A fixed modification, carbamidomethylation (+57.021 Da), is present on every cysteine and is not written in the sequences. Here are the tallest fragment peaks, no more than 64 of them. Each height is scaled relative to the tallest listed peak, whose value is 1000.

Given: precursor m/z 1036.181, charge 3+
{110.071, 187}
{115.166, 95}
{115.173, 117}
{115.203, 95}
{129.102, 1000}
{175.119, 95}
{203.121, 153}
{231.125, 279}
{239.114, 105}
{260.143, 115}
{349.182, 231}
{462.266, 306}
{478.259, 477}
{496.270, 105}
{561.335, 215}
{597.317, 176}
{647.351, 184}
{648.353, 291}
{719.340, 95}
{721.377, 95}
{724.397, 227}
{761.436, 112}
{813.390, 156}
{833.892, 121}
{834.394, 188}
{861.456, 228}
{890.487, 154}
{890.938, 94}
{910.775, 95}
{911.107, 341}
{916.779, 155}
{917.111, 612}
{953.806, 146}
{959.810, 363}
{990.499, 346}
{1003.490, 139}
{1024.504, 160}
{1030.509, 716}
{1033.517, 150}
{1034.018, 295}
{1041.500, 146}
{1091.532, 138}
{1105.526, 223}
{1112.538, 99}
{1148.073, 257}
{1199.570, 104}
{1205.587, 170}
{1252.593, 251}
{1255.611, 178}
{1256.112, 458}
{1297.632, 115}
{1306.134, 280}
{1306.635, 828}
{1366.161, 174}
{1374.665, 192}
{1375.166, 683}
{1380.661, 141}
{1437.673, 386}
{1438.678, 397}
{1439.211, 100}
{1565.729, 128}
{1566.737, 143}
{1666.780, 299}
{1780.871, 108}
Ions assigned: 1306.64 -> y(23)(2+) iso1; 1030.51 -> p-17(3+); 478.26 -> b(4)-18; 1256.11 -> y(22)(2+) iso1; 1438.68 -> y(12) iso1; 1437.67 -> y(12); 990.50 -> y(8); 462.27 -> y(4); 1666.78 -> y(14); 1034.02 -> y(18)(2+) iso1; 1306.13 -> y(23)(2+); 1252.59 -> y(10); 349.18 -> y(3); 861.46 -> y(7); 724.40 -> y(6); 1105.53 -> y(9); 561.34 -> y(5); 1374.67 -> y(24)(2+); 834.39 -> y(14)(2+) iso1; 110.07 -> Imm-H; 1255.61 -> y(22)(2+); 597.32 -> b(5); 1366.16 -> y(24)-17(2+); 1024.50 -> y(18)-18(2+); 813.39 -> b(7); 916.78 -> y(24)(3+); 203.12 -> a(2); 1033.52 -> y(18)(2+); 1041.50 -> b(9); 1566.74 -> y(13) iso1; 1380.66 -> y(11); 1565.73 -> y(13); 833.89 -> y(14)(2+); 260.14 -> int MK; 239.11 -> int HT; 496.27 -> b(4); 1199.57 -> b(11); 1112.54 -> b(10); 719.34 -> y(12)(2+); 175.12 -> y(1)
Possible peptides: {"VMKHTTDLDASKITQGQFDEHYVLSSR": "confident, 99%"}
PTMs: none | Elemental formula: C134H212N38O45S | Theoretical neutral mass: 3105.5189 Da | Matched intensity: 62% | Bond coverage: 20 of 26 | Protein: Creatine kinase S-type, mitochondrial (CKMT2, P17540) | Observed mass: 3105.521 Da | Residues the ladder does not order: V1-K3, T6-D7, L8-D9, K12-I13

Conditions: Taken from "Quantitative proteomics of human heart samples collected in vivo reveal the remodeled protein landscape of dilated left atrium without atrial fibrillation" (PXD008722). The sample was taken from Homo sapiens. Experimental condition: material: right atrium biopsy; clinical group: mitral valve regurgitation; fraction: 10. enzyme=trypsin. Which instrument and fragmentation? Q Exactive and HCD.